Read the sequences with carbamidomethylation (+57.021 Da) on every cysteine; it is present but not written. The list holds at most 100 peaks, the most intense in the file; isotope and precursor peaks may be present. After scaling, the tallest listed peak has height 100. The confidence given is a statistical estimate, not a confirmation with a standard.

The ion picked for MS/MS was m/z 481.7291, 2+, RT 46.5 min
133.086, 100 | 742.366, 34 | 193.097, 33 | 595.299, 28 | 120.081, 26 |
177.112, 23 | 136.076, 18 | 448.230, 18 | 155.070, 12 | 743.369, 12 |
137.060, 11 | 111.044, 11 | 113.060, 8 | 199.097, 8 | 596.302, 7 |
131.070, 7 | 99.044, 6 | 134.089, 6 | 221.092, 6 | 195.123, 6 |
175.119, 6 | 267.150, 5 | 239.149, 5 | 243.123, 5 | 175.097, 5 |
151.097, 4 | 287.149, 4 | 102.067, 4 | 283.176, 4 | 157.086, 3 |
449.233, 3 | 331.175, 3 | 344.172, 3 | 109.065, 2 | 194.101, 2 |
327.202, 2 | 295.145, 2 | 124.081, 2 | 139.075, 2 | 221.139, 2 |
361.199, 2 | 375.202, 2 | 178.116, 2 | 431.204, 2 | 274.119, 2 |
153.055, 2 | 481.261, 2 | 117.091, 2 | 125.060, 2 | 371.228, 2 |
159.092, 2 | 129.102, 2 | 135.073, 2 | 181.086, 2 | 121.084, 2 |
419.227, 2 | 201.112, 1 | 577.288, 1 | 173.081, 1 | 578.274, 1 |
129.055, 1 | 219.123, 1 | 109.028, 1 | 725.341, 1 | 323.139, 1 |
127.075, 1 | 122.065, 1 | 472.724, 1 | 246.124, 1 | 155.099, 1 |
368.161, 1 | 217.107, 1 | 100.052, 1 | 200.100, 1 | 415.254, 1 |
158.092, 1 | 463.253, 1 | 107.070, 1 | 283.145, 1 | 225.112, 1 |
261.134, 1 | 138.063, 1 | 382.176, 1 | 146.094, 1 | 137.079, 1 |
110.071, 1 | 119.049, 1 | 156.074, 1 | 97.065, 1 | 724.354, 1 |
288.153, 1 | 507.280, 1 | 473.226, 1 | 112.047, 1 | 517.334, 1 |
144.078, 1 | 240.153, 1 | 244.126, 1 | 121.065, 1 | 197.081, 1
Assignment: GYFFSWR
Assignment confidence: very high
Mods: none | Share of listed intensity explained: 41% | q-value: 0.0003 | Protein: LD12305p (Dmel\CG4115, Q9VGA3) | Protein positions: 49-55 | Protein's organism: Drosophila melanogaster | Neutral mass: 961.444 Da
Identified fragments: Imm-F = 120.08 | Imm-F isotope = 121.08 | Imm-Y = 136.08 | Imm-Y isotope = 137.08 | y1-NH3 = 158.09 | Imm-W = 159.09 | y1 = 175.12 | a2 = 193.10 | a2 isotope = 194.10 | b2 = 221.09 | y2-NH3 = 344.17 | y2 = 361.20 | b3 = 368.16 | internal FFS = 382.18 | y3-NH3 = 431.20 | y3 = 448.23 | y3 isotope = 449.23 | p-H2O++ = 472.72 | p-H2O++ isotope = 473.23 | y4-H2O = 577.29 | y4-NH3 = 578.27 | y4 = 595.30 | y4 isotope = 596.30 | y5-H2O = 724.35 | y5-NH3 = 725.34 | y5 = 742.37 | y5 isotope = 743.37

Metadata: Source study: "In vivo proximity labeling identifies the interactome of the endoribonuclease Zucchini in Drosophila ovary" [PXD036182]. Sample source (organism): Drosophila melanogaster. Sample conditions: material: ovary; genotype: transgenic Zucchini-TurboID; treatment: bait: Zucchini-TurboID; extract: streptavidin-enriched biotinylated peptides. Protein digestion was performed with trypsin. Instrument used: Orbitrap Eclipse. Fragmentation used: HCD.